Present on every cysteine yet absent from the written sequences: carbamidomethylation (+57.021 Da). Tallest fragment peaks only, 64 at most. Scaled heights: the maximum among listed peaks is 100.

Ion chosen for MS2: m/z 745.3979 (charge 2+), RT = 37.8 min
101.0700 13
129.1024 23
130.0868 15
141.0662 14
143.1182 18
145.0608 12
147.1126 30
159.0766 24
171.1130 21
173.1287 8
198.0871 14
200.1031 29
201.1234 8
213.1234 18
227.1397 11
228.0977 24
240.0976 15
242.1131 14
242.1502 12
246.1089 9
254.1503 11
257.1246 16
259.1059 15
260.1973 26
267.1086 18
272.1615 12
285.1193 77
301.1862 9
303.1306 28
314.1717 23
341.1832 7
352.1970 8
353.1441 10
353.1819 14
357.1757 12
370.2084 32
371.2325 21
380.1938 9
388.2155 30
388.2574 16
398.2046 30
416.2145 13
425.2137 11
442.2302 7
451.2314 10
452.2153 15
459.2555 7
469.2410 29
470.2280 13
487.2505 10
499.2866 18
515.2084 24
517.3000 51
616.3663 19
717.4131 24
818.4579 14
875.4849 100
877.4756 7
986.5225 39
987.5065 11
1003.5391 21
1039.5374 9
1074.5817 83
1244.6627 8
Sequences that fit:
  SGTGLAQGTTVEQLK	99%
PTMs: none; Precursor mass error: +1.9 ppm; Explained intensity: 75%; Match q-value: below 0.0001; Observed mass: 1488.781 Da
Ion assignments: immonium Q (101.0700), y1-H2O (129.1024), y1-NH3 (130.0868), internal GT-H2O (141.0662), internal GL-CO (143.1182), b2 (145.0608), y1 (147.1126), internal GT (159.0766), internal GL (171.1130), internal TV-CO (173.1287), internal AQ (200.1031), internal TV (201.1234), b3-H2O (228.0977), internal QL (242.1502), b3 (246.1089), internal TGL-H2O (254.1503), internal AQG (257.1246), y2 (260.1973), internal TGL (272.1615), b4-H2O (285.1193), b4 (303.1306), internal VEQ (357.1757), internal GLAQ (370.2084), y3-NH3 (371.2325), y3 (388.2574), b5-H2O (398.2046), b5 (416.2145), a6 (459.2555), b6-H2O (469.2410), b6 (487.2505), y4-H2O (499.2866), y4 (517.3000), y5 (616.3663), y6 (717.4131), y7 (818.4579), y8 (875.4849), y9-NH3 (986.5225), y9 (1003.5391), y10 (1074.5817)

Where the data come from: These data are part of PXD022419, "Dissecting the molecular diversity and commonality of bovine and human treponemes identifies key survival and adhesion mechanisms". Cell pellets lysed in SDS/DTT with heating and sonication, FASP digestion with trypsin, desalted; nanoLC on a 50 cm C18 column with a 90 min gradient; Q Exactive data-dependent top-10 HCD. Experimental condition: material: cell pellet. Digestion: trypsin. Note that the instrument was Q Exactive.